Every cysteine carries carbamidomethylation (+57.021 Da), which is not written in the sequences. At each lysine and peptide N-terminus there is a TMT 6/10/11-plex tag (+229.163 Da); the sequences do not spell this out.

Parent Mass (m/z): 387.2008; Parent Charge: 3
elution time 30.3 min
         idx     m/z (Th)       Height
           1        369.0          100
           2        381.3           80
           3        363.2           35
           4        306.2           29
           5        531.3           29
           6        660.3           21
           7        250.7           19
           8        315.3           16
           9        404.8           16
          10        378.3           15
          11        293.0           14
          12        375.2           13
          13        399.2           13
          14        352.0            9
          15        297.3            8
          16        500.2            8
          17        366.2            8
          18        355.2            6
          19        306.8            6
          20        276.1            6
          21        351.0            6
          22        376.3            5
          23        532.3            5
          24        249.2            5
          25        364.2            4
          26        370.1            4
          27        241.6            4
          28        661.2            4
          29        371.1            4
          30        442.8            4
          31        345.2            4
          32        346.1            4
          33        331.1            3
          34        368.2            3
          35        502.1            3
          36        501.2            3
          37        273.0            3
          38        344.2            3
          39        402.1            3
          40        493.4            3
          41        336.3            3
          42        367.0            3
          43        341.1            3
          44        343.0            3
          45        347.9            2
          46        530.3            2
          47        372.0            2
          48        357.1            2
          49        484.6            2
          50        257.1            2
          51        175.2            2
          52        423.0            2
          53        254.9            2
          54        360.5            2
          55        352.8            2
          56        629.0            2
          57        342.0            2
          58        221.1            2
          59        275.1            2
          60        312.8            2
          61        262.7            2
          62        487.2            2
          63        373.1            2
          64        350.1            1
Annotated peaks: 250.7: y4(2+), 276.1: y2, 306.2: y5-H2O(2+), 315.3: y5(2+), 363.2: y3, 364.2: y3+i, 381.3: precursor-H2O(3+), 399.2: b5(2+), 442.8: b6(2+), 500.2: y4, 501.2: y4+i, 531.3: b3, 532.3: b3+i, 660.3: b4, 661.2: b4+i
Potential peptides:
1. ATEEHSTR - 99%
Elemental formula: C44[13C]4H79N14[15N]O18
Monoisotopic mass: 1158.5832 Da
Matched intensity: 48%
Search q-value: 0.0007
Observed mass: 1158.581 Da

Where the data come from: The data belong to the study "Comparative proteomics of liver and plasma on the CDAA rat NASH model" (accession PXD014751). Sample from Rattus norvegicus. Recorded for this sample: strain: Han Wistar (RjHan:WI); time: 12 weeks on diet; diet: CDAA and CSAA animals mixed in one TMT plex. Protease: trypsin. Spectra were recorded on Orbitrap Fusion Lumos using CID fragmentation. Fragment tolerance: 0.5 m/z.